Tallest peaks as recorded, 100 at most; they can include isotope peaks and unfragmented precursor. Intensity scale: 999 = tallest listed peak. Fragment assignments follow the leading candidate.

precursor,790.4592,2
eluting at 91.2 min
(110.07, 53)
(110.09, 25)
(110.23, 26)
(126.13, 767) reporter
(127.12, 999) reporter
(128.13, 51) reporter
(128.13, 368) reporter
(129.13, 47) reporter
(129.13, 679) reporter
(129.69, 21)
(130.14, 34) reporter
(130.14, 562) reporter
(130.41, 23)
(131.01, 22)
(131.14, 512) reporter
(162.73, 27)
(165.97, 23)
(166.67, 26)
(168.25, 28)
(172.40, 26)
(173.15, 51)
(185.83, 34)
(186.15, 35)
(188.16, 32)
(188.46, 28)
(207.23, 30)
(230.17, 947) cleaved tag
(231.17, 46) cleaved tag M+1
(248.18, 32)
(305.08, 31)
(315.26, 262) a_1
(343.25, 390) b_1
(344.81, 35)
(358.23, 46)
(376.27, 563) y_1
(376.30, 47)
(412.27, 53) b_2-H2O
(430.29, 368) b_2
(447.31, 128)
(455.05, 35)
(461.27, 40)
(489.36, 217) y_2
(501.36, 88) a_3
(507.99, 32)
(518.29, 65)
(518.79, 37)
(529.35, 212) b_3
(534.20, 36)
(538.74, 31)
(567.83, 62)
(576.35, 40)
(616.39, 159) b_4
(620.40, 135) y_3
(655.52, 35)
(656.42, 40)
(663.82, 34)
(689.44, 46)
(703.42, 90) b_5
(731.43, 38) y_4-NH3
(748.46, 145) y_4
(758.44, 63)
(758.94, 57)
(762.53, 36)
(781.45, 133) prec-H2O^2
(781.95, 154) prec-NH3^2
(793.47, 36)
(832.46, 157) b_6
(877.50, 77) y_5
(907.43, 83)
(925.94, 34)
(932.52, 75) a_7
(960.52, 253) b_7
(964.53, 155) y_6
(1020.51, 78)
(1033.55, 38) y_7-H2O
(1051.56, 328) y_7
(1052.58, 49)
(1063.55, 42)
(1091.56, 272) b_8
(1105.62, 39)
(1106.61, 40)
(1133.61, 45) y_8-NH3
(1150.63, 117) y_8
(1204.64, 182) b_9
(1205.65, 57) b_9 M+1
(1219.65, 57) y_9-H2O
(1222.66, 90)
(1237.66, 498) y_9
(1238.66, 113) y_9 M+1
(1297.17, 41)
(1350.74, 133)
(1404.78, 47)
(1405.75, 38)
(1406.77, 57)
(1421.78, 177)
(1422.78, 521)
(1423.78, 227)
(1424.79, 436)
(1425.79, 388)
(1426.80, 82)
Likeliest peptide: [TMT6plex]-ISVSSEQMLK[TMT6plex]
Confidence in the match: confident
Modified residues: a TMT 6/10/11-plex tag on the N-terminus and a TMT 6/10/11-plex tag on K10; Elemental formula: C63[13C]8H124N14[15N]2O21S; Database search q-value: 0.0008; From protein: Carbonic anhydrase (CA2, A0ABI7XXQ5); Position in protein: 218-227; Taxon: Felis catus; Peptide ends: one end was not made by the enzyme; Stretches of unproven order: none

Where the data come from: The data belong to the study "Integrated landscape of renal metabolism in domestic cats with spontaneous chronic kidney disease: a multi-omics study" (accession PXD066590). Sample origin: Felis catus. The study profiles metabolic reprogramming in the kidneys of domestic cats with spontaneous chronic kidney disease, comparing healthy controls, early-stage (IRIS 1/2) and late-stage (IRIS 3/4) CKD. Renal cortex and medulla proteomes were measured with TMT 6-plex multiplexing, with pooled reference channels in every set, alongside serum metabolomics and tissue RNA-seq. Sample conditions: material: kidney cortex. Proteins were proteolysed with trypsin. Instrument: Orbitrap Fusion Lumos.